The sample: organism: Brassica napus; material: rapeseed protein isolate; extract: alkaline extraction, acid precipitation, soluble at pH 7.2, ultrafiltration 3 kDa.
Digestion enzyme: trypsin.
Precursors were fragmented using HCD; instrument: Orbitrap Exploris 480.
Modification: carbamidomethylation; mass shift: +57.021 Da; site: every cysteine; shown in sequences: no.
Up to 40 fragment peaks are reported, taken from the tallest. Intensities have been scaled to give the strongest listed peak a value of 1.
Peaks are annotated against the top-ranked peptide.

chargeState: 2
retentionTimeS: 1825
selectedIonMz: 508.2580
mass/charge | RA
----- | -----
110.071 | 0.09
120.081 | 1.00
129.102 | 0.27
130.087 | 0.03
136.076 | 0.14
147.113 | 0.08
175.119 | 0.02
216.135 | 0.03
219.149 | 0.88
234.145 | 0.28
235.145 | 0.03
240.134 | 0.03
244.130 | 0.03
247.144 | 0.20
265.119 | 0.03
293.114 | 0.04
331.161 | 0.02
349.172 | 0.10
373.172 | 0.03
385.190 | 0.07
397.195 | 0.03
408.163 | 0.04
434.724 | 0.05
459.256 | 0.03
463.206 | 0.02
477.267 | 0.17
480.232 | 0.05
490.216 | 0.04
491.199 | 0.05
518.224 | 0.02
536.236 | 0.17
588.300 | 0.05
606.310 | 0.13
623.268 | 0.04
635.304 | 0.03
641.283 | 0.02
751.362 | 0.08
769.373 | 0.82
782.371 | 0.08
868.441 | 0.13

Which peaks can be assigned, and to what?
- 147.113: y1
- 234.145: y2
- 349.172: y3
- 477.267: y4
- 606.310: y5
- 769.373: y6
- 385.190: y6²⁺
- 868.441: y7
- 434.724: y7²⁺
- 247.144: b2
- 782.371: b6
- 129.102: y1-H2O
- 130.087: y1-NH3
- 216.135: y2-H2O
- 331.161: y3-H2O
- 459.256: y4-H2O
- 588.300: y5-H2O
- 751.362: y6-H2O
- 219.149: a2
- 244.130: int. KD
- 265.119: int. YE-CO
- 293.114: int. YE
- 373.172: int. EKD
- 536.236: int. YEKD
- 120.081: immonium F
- 136.076: immonium Y

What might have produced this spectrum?
1. FVYEKDSK: 0.99

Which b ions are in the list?
b2 and b6.

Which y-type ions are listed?
y1, y2, y3, y4, y5, y6 and y7.

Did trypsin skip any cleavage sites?
1 skipped, after K5.

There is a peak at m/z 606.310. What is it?
Identity of m/z 606.310: y5 - the last 5 residues (EKDSK), charge 1+.